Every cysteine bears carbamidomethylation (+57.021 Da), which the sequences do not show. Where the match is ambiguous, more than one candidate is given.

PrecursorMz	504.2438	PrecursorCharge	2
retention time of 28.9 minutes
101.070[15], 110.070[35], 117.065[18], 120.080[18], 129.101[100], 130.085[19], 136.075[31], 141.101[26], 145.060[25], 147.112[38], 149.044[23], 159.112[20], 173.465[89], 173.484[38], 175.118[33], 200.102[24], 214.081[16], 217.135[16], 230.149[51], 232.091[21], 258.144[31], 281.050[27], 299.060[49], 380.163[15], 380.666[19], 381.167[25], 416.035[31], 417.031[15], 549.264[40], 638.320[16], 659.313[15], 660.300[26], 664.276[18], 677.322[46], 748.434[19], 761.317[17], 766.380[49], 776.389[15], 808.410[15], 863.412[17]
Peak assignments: y1 (147.112) | y4 (549.264) | y5 (677.322) | y6 (776.389) | y7 (863.412) | b2 (145.060) | b3 (232.091) | y1-H2O (129.101) | y1-NH3 (130.085) | y2-H2O (258.144) | y5-H2O (659.313) | y5-NH3 (660.300) | b3-H2O (214.081) | a2 (117.065) | Q immonium (101.070)
Possible identities: {"SGSVQSWEK": 0.99}
Mods: none; Monoisotopic mass: 1006.4720 Da; Mass error: +1.1 ppm; Backbone bonds with an ion: 5 of 8; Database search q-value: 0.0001; Neutral mass: 1006.473 Da; Order not fixed by the main ion series: S1-G2, S6-E8

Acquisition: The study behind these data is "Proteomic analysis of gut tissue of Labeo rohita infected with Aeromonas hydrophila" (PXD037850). The biological source of the sample is Labeo rohita. Recorded for this sample: material: intestine tissue; treatment: vehicle (PBS injection); time: 48 hours post infection. The proteins were cleaved with trypsin. Precursors were fragmented using HCD; instrument: Orbitrap Fusion.